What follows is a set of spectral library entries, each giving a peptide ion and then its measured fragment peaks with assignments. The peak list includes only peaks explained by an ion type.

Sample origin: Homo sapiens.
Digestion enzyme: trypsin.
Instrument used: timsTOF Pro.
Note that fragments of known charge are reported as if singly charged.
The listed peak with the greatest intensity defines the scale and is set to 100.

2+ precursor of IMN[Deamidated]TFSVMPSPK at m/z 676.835
```text
348.123 <5> [internal-MN[Deamidated]T]
428.250 <34> [y4]
545.765 <7> [y10-H2O^2+]
559.295 <39> [y5]
658.364 <9> [y6]
745.394 <42> [y7]
892.469 <50> [y8]
1091.498 <5> [b10-H2O]
1108.540 <100> [y10]
1221.575 <11> [y11-H2O]
1239.567 <8> [y11]
```
Certainty: 98%

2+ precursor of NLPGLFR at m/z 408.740
```text
295.175 <2> [y5^2+]
322.183 <2> [y2]
435.272 <1> [y3]
475.267 <1> [y4-NH3]
492.291 <23> [y4]
589.347 <100> [y5]
```
Certainty: 98%

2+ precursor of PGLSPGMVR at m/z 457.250
```text
268.164 <8> [b3]
337.182 <9> [b4-H2O]
355.196 <11> [b4]
385.191 <4> [internal-PGMV]
462.249 <7> [y4]
542.275 <6> [y5-NH3]
559.301 <90> [y5]
628.326 <4> [y6-H2O]
629.310 <5> [y6-NH3]
640.307 <4> [b7]
646.333 <56> [y6]
759.418 <31> [y7]
816.440 <100> [y8]
```
Certainty: 99%